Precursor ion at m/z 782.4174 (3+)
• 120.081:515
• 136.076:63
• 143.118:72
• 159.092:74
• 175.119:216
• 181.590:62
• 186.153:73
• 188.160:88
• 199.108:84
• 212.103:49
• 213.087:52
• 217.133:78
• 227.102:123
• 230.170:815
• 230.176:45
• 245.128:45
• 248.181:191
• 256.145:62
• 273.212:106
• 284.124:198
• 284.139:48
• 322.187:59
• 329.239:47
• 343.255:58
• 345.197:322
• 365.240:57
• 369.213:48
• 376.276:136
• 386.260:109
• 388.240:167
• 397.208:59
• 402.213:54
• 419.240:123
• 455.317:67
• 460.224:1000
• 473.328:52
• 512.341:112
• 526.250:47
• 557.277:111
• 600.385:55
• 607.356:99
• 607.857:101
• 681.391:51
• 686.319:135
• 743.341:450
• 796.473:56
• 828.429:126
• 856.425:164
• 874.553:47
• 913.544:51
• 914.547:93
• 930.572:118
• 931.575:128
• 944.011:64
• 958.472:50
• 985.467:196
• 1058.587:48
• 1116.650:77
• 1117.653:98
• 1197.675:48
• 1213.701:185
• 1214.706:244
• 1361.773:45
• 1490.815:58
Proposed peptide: [TMT6plex]-DDPEGLEFPWGPK[TMT6plex]PFR
Confidence in the match: near certain
Mods: a TMT 6/10/11-plex tag on the N-terminus and a TMT 6/10/11-plex tag on K13
Explained intensity: 76%
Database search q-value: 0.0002
From protein: Nucleoredoxin (Nxn, A0A8I6A4C2)
Residues: 156-171
Stretches of unproven order: G11-K13
Peaks accounted for: 120.081 = immonium F; 159.092 = immonium W; 175.119 = y1; 199.108 = int(PE-CO); 213.087 = int(DP); 217.133 = int(FP-CO); 227.102 = int(PE); 230.170 = cleaved tag; 245.128 = int(FP); 256.145 = int(PW-CO); 284.124 = int(PEG); 284.139 = int(PW); 322.187 = y2; 345.197 = b1; 397.208 = int(PEGL); 402.213 = y3-NH3; 419.240 = y3; 455.317 = int(PK[TMT6plex]); 460.224 = b2; 512.341 = int(GPK[TMT6plex]); 526.250 = int(PEGLE); 557.277 = b3; 607.356 = y8²⁺; 607.857 = y8²⁺ 13C; 686.319 = b4; 743.341 = b5; 828.429 = a6; 856.425 = b6; 913.544 = y6-NH3; 930.572 = y6; 931.575 = y6 13C; 985.467 = b7; 1116.650 = y7; 1117.653 = y7 13C; 1213.701 = y8; 1214.706 = y8 13C

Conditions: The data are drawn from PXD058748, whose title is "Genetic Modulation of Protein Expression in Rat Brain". Taxonomy: Rattus norvegicus. Sample details: material: whole brain. The digestion used trypsin. Measured on Orbitrap Fusion (HCD).